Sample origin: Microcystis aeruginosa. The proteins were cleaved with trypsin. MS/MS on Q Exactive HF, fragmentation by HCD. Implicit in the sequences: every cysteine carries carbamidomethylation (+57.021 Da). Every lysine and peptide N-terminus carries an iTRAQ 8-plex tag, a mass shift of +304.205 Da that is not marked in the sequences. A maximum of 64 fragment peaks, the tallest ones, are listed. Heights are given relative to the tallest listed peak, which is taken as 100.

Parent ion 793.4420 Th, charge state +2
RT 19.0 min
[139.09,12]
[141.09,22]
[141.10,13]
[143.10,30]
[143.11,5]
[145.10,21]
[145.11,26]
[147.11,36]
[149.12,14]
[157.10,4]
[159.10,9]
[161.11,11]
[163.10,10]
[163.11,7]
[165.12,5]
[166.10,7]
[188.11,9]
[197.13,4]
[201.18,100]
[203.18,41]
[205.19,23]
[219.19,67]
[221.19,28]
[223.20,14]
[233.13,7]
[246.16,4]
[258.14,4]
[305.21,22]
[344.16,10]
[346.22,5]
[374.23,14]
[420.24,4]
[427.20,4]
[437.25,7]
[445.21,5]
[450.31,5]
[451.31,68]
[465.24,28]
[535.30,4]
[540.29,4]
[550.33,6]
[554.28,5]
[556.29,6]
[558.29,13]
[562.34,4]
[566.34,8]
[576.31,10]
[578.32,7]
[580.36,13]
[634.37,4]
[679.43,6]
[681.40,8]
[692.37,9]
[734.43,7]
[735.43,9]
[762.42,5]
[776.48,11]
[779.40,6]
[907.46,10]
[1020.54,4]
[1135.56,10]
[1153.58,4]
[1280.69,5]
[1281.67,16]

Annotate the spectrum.
451.31 = y1 +K, 566.34 = y2 +D, 679.43 = y3 +I, 465.24 = b1 +C, 578.32 = b2 +I, 692.37 = b3 +N, 779.40 = b4 +S, 907.46 = b5 +Q, 1020.54 = b6 +I, 1135.56 = b7 +D, 437.25 = a1, 550.33 = a2, 305.21 = whole tag

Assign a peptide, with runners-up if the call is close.
CINSQIDK 0.99

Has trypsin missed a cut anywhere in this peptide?
It has none.

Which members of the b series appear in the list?
b1, b2, b3, b4, b5, b6 and b7.

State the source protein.
Glucose-1-phosphate adenylyltransferase (glgC, B0JJI5), residues 45 to 52.

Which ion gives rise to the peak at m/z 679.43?
Peak at m/z 679.43, assigned y3: the last 3 residues (IDK), charge 1+.